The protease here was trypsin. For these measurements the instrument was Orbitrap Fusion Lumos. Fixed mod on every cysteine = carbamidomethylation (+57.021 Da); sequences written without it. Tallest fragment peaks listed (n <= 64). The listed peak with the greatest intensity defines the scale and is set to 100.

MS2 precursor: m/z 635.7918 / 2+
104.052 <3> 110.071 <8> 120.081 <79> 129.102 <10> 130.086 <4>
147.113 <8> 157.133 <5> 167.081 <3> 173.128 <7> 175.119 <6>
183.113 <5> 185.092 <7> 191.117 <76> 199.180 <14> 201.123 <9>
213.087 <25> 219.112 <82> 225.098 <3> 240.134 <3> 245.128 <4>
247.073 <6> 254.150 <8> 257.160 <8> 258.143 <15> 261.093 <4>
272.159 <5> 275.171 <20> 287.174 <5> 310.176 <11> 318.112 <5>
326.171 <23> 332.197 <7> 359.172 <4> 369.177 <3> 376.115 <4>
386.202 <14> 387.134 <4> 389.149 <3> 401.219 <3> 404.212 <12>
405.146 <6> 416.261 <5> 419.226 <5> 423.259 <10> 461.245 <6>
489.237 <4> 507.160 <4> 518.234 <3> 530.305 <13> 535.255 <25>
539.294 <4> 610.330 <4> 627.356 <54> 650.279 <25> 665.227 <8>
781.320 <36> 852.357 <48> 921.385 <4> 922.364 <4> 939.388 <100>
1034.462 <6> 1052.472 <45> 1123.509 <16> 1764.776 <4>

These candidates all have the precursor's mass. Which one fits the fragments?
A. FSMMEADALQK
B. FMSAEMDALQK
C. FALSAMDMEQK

It is C, FALSAMDMEQK.

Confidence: 99%
Assigned peaks: 147.11 is y1 | 275.17 is y2 | 404.21 is y3 | 535.26 is y4 | 650.28 is y5 | 781.32 is y6 | 852.36 is y7 | 939.39 is y8 | 1052.47 is y9 | 1123.51 is y10 | 219.11 is b2 | 332.20 is b3 | 419.23 is b4 | 129.10 is y1-H2O | 130.09 is y1-NH3 | 257.16 is y2-H2O | 258.14 is y2-NH3 | 386.20 is y3-H2O | 921.39 is y8-H2O | 922.36 is y8-NH3 | 1034.46 is y9-H2O | 401.22 is b4-H2O | 191.12 is a2 | 173.13 is int. LS-CO | 183.11 is int. LS-H2O | 201.12 is int. LS | 247.07 is int. MD | 254.15 is int. ALS-H2O | 272.16 is int. ALS | 318.11 is int. AMD | 376.12 is int. DME | 389.15 is int. MEQ | 405.15 is int. SAMD | 507.16 is int. MDME | 104.05 is imm(M) | 120.08 is imm(F)